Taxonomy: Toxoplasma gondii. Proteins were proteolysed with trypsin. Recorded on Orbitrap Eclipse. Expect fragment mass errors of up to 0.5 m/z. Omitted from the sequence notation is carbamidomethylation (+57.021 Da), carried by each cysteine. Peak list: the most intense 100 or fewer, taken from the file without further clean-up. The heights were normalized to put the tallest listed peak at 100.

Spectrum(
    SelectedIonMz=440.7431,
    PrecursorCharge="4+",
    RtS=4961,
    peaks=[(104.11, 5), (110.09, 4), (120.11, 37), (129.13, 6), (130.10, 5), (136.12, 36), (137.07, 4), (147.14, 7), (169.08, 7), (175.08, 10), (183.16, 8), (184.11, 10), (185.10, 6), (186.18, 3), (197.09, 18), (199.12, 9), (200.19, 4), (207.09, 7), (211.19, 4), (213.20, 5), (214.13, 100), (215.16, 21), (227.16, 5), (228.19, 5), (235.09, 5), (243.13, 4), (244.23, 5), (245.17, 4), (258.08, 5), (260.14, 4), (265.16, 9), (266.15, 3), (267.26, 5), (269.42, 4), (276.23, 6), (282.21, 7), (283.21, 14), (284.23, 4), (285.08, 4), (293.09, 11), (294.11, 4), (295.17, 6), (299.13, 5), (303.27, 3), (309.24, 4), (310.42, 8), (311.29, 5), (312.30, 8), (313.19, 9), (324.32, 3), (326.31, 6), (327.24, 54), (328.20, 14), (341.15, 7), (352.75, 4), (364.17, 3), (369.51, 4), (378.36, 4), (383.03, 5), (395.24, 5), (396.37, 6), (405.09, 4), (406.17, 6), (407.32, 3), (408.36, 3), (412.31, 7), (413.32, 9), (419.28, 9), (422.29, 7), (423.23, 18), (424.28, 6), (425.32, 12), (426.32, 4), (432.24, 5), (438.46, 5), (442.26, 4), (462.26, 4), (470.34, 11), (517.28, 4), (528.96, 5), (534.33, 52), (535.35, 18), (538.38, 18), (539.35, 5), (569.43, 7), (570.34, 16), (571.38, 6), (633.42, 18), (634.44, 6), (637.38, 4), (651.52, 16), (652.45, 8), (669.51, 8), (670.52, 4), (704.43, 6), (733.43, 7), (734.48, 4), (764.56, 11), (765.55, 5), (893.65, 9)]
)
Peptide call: RFDDVAYELLLLHR
Estimated probability: 0.99
Not ruled out: none
Elemental formula: C81H126N22O22 | Theoretical neutral mass: 1758.9417 Da | Backbone bonds with an ion: 11 of 13 | Source protein: RNA helicase-1 (TGME49_210370, A0A125YV61) | Taxon: Toxoplasma gondii | Residues whose order the peaks leave open: R1-D3
Peaks accounted for: imm H = 110.09; imm F = 120.11; imm Y = 136.12; y1 = 175.08; a2 = 276.23; y2 = 312.30; b3 = 419.28; y3 = 425.32; y3 M+1 = 426.32; b4-NH3 = 517.28; b4 = 534.33; b4 M+1 = 535.35; y4 = 538.38; y4 M+1 = 539.35; b5 = 633.42; y5 = 651.52; y5 M+1 = 652.45; b6 = 704.43; y6 = 764.56; y6 M+1 = 765.55; y7 = 893.65